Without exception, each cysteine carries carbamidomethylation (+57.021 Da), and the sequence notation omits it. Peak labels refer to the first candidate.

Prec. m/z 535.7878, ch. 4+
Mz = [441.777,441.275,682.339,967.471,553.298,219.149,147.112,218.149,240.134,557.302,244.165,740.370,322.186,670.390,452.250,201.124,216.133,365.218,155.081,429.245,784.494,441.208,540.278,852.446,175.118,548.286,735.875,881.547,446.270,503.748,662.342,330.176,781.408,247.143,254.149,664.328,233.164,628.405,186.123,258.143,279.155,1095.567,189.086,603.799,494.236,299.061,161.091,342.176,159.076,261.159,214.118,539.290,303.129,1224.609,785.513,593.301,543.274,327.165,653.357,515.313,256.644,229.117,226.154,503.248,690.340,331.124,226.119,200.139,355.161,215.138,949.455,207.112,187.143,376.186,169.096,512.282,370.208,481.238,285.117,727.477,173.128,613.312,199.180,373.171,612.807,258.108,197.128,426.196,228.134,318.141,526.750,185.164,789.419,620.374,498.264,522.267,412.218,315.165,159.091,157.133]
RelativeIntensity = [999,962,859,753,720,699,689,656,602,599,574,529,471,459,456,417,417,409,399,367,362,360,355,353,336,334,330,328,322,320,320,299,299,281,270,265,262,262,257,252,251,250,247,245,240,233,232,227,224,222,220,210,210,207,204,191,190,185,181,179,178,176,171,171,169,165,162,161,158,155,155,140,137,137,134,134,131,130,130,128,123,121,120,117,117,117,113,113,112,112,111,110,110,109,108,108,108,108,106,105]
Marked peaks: 147.112 [y1], 200.139 [y2-H2O], 201.124 [y2-NH3], 216.133 [b2], 218.149 [y2], 279.155 [b5++], 315.165 [int(KDA)], 330.176 [b3], 342.176 [int(NVQ)], 355.161 [int(EKD-H2O)], 365.218 [y3], 373.171 [int(EKD)], 376.186 [int(FVE)], 412.218 [b4-NH3], 429.245 [b4], 452.250 [y4], 539.290 [b5-H2O], 540.278 [b5-NH3], 548.286 [y10++], 553.298 [y5], 557.302 [b5], 603.799 [y11-H2O++], 612.807 [y11++], 613.312 [y11++ iso1], 653.357 [b6-NH3], 662.342 [y12++], 664.328 [y6-H2O], 670.390 [b6], 682.339 [y6], 735.875 [y13++], 781.408 [y7], 852.446 [y8], 949.455 [y9-H2O], 967.471 [y9], 1095.567 [y10], 1224.609 [y11]
Proposed peptide: SKNVQIFVEKDAVETSFAK
Estimated confidence: 0.99
Modifications: none
Formula: C96H154N24O31
Calculated monoisotopic mass: 2139.1212 Da
Precursor error: +0.4 ppm
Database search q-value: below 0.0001
Protein match: Photosystem I P700 chlorophyll a apoprotein A1 (psaA, A0T0L9)
Observed mass: 2139.122 Da
Stretches of unproven order: S1-K2

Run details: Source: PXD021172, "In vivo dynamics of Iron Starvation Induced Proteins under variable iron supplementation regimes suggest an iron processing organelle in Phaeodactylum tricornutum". Species of origin: Phaeodactylum tricornutum. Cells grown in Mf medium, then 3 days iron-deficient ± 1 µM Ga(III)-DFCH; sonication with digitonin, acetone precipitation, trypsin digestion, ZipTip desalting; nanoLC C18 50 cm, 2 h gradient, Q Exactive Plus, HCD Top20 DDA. Recorded for this sample: material: cells. Protease: trypsin. Analysis was carried out on Q Exactive Plus.